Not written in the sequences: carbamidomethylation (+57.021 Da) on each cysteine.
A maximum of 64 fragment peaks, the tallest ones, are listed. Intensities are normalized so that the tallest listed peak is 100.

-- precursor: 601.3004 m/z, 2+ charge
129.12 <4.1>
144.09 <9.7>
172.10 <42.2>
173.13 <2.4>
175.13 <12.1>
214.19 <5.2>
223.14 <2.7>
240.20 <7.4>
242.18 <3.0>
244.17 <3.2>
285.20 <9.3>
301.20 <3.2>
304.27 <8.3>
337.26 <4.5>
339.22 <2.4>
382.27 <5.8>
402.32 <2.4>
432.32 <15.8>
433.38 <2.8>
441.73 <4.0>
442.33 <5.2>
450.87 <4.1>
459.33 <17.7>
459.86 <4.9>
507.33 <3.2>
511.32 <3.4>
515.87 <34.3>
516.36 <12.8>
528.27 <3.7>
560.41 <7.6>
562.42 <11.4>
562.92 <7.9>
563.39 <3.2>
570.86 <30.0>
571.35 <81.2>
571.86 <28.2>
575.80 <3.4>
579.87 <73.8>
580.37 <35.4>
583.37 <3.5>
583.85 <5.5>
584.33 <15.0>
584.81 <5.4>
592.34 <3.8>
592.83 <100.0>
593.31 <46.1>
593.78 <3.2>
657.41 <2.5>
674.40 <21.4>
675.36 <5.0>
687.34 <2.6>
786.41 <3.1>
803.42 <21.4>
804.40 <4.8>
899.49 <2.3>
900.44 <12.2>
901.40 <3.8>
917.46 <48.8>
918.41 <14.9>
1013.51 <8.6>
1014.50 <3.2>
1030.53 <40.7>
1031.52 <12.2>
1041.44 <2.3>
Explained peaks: a1 (144.09); b1 (172.10); y1 (175.13); b2 (285.20); y2 (304.27); b3-17 (382.27); y6^2 (402.32); y3 (432.32); y3 iso1 (433.38); y7^2 (459.33); b4-17 (511.32); y8^2 (515.87); b4 (528.27); y4 (560.41); precursor-18^2 (592.34); y5-17 (657.41); y5 (674.40); y5 iso1 (675.36); y6-17 (786.41); y6 (803.42); y6 iso1 (804.40); y7-18 (899.49); y7-17 (900.44); y7-17 iso1 (901.40); y7 (917.46); y7 iso1 (918.41); y8-17 (1013.51); y8-17 iso1 (1014.50); y8 (1030.53); y8 iso1 (1031.52)
Best match: [Carbamyl]-QLNENKQER 90%
Modified residues: carbamylation on the N-terminus
Elemental formula: C47H80N18O19
Intensity explained: 42%
Bonds covered: 8 of 8
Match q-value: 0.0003
Protein match: Splicing factor U2AF 65 kDa subunit (U2AF2, P26368)
Species: Homo sapiens

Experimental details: The sample derives from Homo sapiens. Digested with trypsin. Acquisition: HCD on Orbitrap Fusion Lumos. Fragments were measured at unit resolution, so match them within 0.5 m/z.